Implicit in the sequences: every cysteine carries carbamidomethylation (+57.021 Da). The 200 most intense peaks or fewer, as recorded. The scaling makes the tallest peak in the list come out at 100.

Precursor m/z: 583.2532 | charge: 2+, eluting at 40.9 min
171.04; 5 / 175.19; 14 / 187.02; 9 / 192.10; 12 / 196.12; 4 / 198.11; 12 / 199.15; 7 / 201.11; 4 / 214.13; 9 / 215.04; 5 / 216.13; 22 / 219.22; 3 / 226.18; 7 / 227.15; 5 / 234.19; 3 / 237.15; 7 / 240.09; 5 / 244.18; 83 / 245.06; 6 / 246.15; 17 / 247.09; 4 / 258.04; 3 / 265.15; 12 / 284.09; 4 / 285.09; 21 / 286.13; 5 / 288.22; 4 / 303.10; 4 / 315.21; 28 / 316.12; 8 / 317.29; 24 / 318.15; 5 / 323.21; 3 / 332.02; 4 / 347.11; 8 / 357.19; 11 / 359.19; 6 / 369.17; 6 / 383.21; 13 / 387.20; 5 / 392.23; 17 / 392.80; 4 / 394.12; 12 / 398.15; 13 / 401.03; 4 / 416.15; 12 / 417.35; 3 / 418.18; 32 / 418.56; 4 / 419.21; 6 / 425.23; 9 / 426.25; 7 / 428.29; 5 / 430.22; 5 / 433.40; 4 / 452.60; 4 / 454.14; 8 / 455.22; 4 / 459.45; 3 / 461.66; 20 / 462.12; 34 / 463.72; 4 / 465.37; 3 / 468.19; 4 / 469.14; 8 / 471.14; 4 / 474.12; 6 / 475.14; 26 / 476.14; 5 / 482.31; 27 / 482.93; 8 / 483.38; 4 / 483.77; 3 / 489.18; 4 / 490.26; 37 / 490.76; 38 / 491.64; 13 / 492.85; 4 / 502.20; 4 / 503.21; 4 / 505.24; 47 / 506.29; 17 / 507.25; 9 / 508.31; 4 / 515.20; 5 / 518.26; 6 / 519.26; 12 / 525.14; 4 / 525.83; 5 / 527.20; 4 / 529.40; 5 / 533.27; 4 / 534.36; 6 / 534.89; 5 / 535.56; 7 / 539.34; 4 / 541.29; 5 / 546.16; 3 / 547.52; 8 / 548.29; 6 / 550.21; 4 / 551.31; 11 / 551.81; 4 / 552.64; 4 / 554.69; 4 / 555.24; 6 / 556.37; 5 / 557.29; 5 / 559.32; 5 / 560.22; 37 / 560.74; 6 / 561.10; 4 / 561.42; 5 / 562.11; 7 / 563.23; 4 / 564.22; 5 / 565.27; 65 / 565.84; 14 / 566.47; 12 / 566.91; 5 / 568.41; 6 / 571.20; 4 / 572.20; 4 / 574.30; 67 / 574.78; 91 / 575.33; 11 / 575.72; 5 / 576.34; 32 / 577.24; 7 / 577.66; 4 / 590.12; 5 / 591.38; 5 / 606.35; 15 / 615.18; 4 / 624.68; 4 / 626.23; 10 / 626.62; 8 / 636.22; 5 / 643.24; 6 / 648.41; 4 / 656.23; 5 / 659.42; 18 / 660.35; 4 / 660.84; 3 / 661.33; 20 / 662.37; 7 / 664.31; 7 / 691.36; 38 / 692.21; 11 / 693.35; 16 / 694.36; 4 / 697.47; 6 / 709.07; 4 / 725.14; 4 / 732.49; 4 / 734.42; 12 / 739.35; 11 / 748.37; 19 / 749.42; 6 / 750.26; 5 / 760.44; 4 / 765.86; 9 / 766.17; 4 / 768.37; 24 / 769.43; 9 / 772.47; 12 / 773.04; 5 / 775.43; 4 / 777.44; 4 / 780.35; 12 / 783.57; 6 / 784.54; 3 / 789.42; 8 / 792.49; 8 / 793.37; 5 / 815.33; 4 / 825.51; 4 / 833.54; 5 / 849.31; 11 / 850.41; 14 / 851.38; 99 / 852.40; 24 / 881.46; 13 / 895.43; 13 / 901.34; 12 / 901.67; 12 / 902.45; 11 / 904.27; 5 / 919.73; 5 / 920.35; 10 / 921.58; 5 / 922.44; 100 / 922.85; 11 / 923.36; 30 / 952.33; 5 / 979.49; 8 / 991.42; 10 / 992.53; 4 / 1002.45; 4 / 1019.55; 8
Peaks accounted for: 175.19 (y1), 216.13 (a2), 226.18 (b2-H2O), 244.18 (b2), 246.15 (y2), 315.21 (b3), 317.29 (y3), 418.18 (y4), 462.12 (y9++), 475.14 (b4), 476.14 (b4 isotope), 505.24 (y5), 506.29 (y5 isotope), 574.30 (precursor-H2O++), 576.34 (y6), 577.24 (y6 isotope), 643.24 (b6-H2O), 661.33 (b6), 662.37 (b6 isotope), 691.36 (y7), 692.21 (y7 isotope), 748.37 (b7), 749.42 (b7 isotope), 849.31 (b8), 851.38 (y8), 852.40 (y8 isotope), 920.35 (b9), 922.44 (y9), 991.42 (b10), 992.53 (b10 isotope)
Call: GWACDASTAAR
Probability: 99%
PTMs: only the fixed ones; Theoretical neutral mass: 1164.4982 Da; Backbone bonds with an ion: 9 of 10; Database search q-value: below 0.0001

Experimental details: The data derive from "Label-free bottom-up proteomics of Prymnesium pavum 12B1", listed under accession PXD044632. The biological material was derived from Prymnesium parvum. Recorded for this sample: strain: 12B1; material: lyophilized cell pellet; extract: tryptic peptides (urea/SDS lysate). Digestion protease: trypsin. Tandem mass spectra were obtained on Orbitrap Fusion by means of CID fragmentation. Low-resolution MS/MS; allow 0.5 m/z on fragment masses.